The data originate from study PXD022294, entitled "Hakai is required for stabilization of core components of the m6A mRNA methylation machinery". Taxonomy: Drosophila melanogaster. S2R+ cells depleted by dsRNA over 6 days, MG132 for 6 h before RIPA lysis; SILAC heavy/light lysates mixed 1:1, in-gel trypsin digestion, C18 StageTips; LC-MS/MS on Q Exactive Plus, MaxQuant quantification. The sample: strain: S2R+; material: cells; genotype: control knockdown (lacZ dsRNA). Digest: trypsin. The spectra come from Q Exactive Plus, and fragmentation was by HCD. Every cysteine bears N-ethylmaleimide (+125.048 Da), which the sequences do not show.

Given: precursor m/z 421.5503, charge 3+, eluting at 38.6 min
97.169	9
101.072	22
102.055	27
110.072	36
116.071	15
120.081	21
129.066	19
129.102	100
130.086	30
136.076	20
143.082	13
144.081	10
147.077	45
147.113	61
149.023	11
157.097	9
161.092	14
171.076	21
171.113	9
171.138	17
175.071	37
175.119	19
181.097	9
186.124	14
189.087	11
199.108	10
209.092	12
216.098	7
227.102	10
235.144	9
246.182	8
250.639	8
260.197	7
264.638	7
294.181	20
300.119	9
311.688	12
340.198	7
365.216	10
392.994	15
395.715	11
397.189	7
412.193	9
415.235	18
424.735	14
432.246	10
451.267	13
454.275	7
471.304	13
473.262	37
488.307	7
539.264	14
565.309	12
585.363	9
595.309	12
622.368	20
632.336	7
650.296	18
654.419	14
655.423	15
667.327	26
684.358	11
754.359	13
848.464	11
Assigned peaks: 129.102 (y1-H2O) | 147.113 (y1) | 473.262 (y9²⁺) | 110.072 (imm H) | 130.086 (y1-NH3) | 102.055 (imm E) | 171.076 (b2-H2O) | 622.368 (y6) | 424.735 (y8²⁺) | 161.092 (a2) | 311.688 (y6²⁺) | 189.087 (b2) | 848.464 (y8) | 300.119 (b3-H2O) | 246.182 (y2) | 454.275 (y4)
Putative peptide: STEPPEPAHAVK 0.99
Bonds covered: 7 of 11
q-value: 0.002
Neutral mass: 1261.629 Da
Stretches of unproven order: S1-T2, P5-E6, P7-A8, H9-A10